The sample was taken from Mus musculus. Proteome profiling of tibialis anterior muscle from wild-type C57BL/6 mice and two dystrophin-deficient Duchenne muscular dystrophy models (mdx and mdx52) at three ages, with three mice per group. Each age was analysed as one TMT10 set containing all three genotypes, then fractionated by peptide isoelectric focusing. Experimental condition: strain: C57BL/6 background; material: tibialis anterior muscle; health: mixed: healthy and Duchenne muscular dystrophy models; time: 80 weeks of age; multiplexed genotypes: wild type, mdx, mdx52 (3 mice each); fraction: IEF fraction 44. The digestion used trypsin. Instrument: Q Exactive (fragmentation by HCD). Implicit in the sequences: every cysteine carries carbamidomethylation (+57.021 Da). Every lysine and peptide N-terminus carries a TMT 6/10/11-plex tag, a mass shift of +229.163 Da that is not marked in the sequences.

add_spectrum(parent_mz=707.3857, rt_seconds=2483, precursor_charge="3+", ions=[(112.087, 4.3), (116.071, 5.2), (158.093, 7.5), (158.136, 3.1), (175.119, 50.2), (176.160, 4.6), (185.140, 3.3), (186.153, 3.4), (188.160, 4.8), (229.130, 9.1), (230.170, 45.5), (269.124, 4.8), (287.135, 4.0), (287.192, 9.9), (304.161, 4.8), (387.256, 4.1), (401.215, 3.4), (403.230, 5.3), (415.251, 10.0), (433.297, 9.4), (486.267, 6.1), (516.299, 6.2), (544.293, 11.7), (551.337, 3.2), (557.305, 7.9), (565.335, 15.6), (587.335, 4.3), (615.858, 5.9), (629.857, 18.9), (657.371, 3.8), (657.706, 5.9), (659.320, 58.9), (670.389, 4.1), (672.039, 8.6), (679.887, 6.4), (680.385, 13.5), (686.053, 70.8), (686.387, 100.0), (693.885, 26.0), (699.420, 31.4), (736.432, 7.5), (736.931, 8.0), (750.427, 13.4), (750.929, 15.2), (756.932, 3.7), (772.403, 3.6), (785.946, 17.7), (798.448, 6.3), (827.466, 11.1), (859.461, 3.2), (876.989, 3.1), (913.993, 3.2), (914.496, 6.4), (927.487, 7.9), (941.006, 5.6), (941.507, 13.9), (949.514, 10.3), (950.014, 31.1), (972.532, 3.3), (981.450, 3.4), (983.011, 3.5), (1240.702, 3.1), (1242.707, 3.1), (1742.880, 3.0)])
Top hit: GQEDLKEQLAM[Oxidation]VER (0.99)
PTMs: oxidation on M11 | Elemental formula: C84[13C]8H156N22[15N]2O30S | Monoisotopic mass: 2119.1349 Da | Share of listed intensity explained: 68% | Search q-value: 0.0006 | Order taken from the database: none
Fragment ions: Imm-R-17 = 112.087, y1-17 = 158.093, y1 = 175.119, whole tag = 230.170, y2-17 = 287.135, b1 = 287.192, y2 = 304.161, a2 = 387.256, y3 = 403.230, b2 = 415.251, y4-64 = 486.267, a3 = 516.299, b3 = 544.293, y5-64 = 557.305, b6(2+) = 565.335, b7(2+) = 629.857, b4 = 659.320, y6-64 = 670.389, precursor-64(3+) = 686.053, precursor-64(3+) iso1 = 686.387, b8(2+) = 693.885, b9(2+) = 750.427, b9(2+) iso1 = 750.929, b5 = 772.403, b10(2+) = 785.946, y7-64 = 798.448, b11(2+) = 859.461, y8-64 = 927.487, b7-18 = 1240.702